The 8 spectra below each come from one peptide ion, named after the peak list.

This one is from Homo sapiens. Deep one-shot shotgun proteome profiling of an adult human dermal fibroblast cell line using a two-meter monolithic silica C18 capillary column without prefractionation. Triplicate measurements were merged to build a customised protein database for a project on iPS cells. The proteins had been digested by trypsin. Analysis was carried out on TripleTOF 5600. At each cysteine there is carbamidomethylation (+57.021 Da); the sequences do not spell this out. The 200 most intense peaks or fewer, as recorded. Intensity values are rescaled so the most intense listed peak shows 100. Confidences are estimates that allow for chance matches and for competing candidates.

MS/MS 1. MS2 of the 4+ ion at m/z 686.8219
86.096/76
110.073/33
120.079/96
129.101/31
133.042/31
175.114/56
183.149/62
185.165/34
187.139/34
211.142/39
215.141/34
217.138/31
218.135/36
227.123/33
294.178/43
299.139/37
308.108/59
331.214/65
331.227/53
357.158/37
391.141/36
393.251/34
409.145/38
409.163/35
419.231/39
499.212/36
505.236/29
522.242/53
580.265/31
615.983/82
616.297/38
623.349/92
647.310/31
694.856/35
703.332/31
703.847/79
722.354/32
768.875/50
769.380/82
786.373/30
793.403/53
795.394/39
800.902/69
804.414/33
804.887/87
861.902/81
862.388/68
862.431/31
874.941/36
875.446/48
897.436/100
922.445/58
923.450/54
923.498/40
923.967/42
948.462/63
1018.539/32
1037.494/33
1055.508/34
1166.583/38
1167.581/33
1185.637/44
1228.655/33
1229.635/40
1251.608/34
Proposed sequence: FCTLLGGTTADAMCPILEFEADRR
Estimated probability: 0.90
Close rivals: -
Fragment ions: 331.23: y2, 793.40: y6, 922.45: y7, 768.88: y12^2+, 861.90: y14^2+, 897.44: y15^2+, 1055.51: y19^2+, 308.11: b2, 409.16: b3, 522.24: b4, 1228.66: y10-17, 795.39: y13-18^2+, 391.14: b3-18, 86.10: immonium L/I, 120.08: immonium F, 133.04: immonium C(cam), 769.38: y12^2+ iso1, 923.45: y7 iso1

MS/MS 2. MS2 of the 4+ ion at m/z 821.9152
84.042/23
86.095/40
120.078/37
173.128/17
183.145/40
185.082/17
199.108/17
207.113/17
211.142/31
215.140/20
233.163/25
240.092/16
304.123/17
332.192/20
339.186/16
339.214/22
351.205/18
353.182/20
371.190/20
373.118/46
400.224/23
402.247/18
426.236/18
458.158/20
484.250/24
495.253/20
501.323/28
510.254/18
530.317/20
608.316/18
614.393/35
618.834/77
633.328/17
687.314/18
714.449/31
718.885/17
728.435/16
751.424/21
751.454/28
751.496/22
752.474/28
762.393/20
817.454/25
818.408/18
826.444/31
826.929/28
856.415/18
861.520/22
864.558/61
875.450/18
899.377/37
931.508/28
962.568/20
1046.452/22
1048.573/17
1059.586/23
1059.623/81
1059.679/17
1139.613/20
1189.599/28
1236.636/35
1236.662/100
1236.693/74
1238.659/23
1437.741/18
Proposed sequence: FSSPTLELQGEFSPLQSSLPCDIHLVNLR
Estimated probability: 0.90
Close rivals: -
Fragment ions: 402.25: y3, 501.32: y4, 614.39: y5, 751.45: y6, 864.56: y7, 1139.61: y9, 1236.66: y10, 618.83: y10^2+, 718.89: y12^2+, 762.39: y13^2+, 826.44: y14^2+, 931.51: y16^2+, 1048.57: y18^2+, 633.33: b6, 875.45: b8, 1189.60: b11, 304.12: b3-18, 207.11: a2, 373.12: int PCD, 426.24: int SPLQ, 86.10: immonium L/I

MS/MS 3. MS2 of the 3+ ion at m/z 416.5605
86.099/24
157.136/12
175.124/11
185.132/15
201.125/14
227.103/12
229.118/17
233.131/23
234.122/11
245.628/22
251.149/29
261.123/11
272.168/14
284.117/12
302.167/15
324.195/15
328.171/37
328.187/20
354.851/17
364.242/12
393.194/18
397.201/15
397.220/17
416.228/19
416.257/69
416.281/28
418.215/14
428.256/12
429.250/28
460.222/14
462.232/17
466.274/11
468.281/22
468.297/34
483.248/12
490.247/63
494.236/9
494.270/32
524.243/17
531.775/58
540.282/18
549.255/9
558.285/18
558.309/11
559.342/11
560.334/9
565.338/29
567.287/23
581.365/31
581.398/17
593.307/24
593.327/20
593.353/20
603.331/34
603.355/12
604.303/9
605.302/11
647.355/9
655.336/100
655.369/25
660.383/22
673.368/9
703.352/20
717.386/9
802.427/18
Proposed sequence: LPEGPVPEGAGPK
Estimated probability: 0.90
Close rivals: -
Fragment ions: 429.25: y5, 558.29: y6, 655.34: y7, 328.17: y7^2+, 397.20: b4, 593.33: b6, 540.28: y6-18, 86.10: immonium L/I

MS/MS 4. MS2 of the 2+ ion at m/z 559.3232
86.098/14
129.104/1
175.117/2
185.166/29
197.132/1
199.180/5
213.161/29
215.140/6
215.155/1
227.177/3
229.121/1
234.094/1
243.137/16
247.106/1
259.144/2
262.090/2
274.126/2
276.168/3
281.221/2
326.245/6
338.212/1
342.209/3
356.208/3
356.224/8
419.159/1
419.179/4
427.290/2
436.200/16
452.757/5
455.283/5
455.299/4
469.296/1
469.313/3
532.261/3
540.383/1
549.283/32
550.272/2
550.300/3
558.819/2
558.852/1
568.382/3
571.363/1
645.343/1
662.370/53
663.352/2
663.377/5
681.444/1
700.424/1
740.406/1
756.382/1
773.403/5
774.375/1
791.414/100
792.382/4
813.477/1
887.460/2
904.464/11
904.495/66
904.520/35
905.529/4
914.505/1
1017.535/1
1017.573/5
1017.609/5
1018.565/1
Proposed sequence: VLIELDKCK
Estimated probability: 0.99
Close rivals: -
Fragment ions: 550.27: y4, 663.35: y5, 792.38: y6, 213.16: b2, 326.25: b3, 455.28: b4, 568.38: b5, 129.10: y1-18, 532.26: y4-18, 645.34: y5-18, 774.38: y6-18, 887.46: y7-18, 185.17: a2, 427.29: a4, 86.10: immonium L/I

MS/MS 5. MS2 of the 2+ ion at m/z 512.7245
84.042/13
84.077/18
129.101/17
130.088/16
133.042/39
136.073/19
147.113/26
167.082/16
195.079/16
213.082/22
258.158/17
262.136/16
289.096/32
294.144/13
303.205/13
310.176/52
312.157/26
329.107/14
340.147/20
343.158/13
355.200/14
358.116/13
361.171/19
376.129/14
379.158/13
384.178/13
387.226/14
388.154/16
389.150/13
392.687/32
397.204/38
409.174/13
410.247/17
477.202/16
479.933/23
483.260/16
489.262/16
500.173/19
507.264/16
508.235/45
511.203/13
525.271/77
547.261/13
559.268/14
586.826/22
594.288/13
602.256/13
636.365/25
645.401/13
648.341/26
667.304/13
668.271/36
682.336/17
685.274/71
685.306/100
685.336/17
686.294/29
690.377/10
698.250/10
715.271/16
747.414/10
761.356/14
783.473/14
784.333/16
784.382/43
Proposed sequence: [Gln->pyro-Glu]-QEVCQSYK
Estimated probability: 0.99
Close rivals: -
Fragment ions: 147.11: y1, 310.18: y2, 397.20: y3, 525.27: y4, 685.31: y5, 343.16: y5^2+, 392.69: y6^2+, 340.15: b3, 500.17: b4, 715.27: b6, 129.10: y1-18, 130.09: y1-17, 507.26: y4-18, 508.24: y4-17, 668.27: y5-17, 384.18: y6-17^2+, 698.25: b6-17, 312.16: a3, 289.10: int CQ, 358.12: int CQS-18, 376.13: int CQS, 379.16: int QSY, 389.15: int EVC, 133.04: immonium C(cam), 136.07: immonium Y

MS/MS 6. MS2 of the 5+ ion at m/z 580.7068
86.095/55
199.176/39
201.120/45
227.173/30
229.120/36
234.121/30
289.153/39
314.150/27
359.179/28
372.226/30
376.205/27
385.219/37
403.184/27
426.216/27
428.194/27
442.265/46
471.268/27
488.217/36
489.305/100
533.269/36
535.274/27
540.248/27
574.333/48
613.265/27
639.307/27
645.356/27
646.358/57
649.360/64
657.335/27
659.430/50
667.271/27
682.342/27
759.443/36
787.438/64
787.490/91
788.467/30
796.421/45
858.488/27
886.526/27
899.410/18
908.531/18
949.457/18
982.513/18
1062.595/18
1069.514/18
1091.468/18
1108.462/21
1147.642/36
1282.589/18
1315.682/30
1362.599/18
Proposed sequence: LLGFGSALLDNVDPNPENFVGAGIIQTK
Estimated probability: 0.90
Close rivals: -
Fragment ions: 489.31: y4, 886.53: y9, 1147.64: y11, 574.33: y11^2+, 227.17: b2, 646.36: b7, 759.44: b8, 1315.68: b13, 488.22: int PENF, 86.10: immonium L/I

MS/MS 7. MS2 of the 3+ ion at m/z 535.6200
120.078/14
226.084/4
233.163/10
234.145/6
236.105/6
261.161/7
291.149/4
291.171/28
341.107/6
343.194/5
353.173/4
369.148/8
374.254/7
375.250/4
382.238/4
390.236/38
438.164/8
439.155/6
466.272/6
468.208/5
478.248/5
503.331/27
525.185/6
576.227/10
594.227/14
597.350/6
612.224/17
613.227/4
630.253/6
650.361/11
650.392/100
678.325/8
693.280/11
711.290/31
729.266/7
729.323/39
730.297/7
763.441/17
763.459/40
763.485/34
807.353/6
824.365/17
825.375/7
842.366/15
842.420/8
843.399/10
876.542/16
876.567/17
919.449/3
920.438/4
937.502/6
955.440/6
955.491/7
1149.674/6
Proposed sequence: ENDPSSVLLFLVGSK
Estimated probability: 0.99
Close rivals: -
Fragment ions: 234.15: y2, 291.17: y3, 390.24: y4, 650.39: y6, 763.46: y7, 382.24: y7^2+, 876.57: y8, 1149.67: y11, 955.49: b9, 226.08: b2-18, 341.11: b3-18, 438.16: b4-18, 439.16: b4-17, 525.19: b5-18, 612.22: b6-18, 711.29: b7-18, 824.37: b8-18, 261.16: int LF, 120.08: immonium F, 613.23: b6-18 iso1, 825.38: b8-18 iso1

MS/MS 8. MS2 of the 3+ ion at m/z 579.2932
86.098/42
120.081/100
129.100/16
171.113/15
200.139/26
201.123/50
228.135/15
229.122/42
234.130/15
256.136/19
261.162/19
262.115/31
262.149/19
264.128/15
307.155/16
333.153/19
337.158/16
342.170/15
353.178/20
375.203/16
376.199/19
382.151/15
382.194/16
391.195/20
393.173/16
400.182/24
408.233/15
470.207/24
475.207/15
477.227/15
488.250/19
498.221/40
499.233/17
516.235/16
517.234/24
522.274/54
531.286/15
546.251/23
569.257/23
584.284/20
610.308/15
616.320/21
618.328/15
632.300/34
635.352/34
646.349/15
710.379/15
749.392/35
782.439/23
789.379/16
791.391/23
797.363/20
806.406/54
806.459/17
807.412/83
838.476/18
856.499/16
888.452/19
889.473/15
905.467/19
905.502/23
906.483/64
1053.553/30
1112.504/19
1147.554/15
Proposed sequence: SLM[Oxidation]PRTLDGQITMEK
Estimated probability: 0.85
Close rivals: -
Fragment ions: 749.39: y6, 375.20: y6^2+, 806.41: y7, 646.35: y11^2+, 201.12: b2, 408.23: b7^2+, 789.38: y7-17, 584.28: b5-17, 86.10: immonium L/I